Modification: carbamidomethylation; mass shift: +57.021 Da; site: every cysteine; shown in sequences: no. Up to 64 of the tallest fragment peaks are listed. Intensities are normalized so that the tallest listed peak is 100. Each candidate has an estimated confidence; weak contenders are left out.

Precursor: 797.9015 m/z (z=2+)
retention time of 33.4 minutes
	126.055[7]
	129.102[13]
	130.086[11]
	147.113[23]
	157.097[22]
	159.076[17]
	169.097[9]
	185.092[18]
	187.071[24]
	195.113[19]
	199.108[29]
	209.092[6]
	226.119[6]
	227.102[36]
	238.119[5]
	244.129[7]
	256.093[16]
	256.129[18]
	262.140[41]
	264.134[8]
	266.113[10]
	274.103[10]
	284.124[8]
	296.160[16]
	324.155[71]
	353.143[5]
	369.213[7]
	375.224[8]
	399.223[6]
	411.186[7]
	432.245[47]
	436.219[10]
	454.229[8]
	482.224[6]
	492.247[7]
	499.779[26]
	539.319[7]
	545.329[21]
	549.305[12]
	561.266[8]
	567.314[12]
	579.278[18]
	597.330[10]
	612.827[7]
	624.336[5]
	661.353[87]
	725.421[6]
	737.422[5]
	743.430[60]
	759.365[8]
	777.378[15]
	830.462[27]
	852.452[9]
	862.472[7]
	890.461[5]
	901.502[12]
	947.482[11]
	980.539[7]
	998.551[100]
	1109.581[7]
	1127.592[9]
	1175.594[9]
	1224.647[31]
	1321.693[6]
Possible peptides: {"DASPPEPASPTIGLDK": "99%"}
Share of listed intensity explained: 84%; Bond coverage: 13 of 15; Order not shown by the fragments: D1-A2, P10-T11
Peak assignments: y1 (147.11), y2 (262.14), y3 (375.22), y4 (432.25), y5 (545.33), y7 (743.43), y8 (830.46), y9 (901.50), y10 (998.55), y10^2+ (499.78), y11 (1127.59), y12 (1224.65), y12^2+ (612.83), y13 (1321.69), y13^2+ (661.35), b2 (187.07), b3 (274.10), y1-H2O (129.10), y1-NH3 (130.09), y2-H2O (244.13), y7-H2O (725.42), y10-H2O (980.54), y11-H2O (1109.58), b3-H2O (256.09), b4-H2O (353.14), a2 (159.08), internal SP-CO (157.10), internal PA (169.10), internal SP (185.09), internal PP (195.11), internal PT (199.11), internal PE-H2O (209.09), internal PE (227.10), internal ASP-H2O (238.12), internal ASP (256.13), internal PPE (324.16), internal PTIG (369.21), internal SPTI (399.22), internal SPPE (411.19), internal PASPT (454.23), internal PEPAS (482.22), internal PPEPA (492.25), internal PASPTI (567.31), internal PPEPAS (579.28)

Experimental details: Sample details: run type: standard. Precursors were fragmented using HCD. These are synthetic peptides, not a digest.